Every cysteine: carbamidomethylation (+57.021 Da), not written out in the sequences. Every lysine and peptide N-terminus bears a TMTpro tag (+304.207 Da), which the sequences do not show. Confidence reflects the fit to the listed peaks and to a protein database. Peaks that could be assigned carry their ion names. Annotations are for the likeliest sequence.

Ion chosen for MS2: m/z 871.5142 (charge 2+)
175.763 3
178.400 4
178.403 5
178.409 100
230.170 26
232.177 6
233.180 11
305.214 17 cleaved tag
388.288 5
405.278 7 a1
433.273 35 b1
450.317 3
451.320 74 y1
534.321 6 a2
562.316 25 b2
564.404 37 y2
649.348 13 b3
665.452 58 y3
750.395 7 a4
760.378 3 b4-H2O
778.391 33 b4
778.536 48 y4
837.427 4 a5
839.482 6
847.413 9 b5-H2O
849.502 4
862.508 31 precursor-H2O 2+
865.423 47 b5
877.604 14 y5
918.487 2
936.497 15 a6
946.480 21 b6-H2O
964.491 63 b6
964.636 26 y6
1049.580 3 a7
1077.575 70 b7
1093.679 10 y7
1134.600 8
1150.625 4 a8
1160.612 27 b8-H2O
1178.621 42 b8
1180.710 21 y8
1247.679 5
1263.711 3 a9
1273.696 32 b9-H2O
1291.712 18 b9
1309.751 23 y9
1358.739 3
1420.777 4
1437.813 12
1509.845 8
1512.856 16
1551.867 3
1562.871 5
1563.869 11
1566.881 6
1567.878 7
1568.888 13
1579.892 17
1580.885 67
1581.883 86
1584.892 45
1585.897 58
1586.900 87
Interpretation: QESESVLTLK (firm, 99%)
Modifications: only the fixed ones | Formula: C64[13C]14H134N14[15N]4O25 | Theoretical neutral mass: 1741.0119 Da | Error: +1.1 ppm | Backbone bonds with an ion: 9 of 9 | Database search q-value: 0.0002 | Protein match: Serine/threonine-protein phosphatase 2B catalytic subunit gamma isoform (PPP3CC, P48454) | Order not fixed by the main ion series: none

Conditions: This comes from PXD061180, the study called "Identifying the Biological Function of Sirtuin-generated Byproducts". Material from Homo sapiens was analysed. Sample details: strain: HCT116; material: cell lysate; extract: soluble fraction after 48-58 °C heat gradient; multiplexed treatments: water control, O-acetyl-ADP-ribose, ADP-ribose, nicotinamide, NAD, AMP (1 mM each). Digest: trypsin. Which instrument and fragmentation? Orbitrap Fusion Lumos and HCD.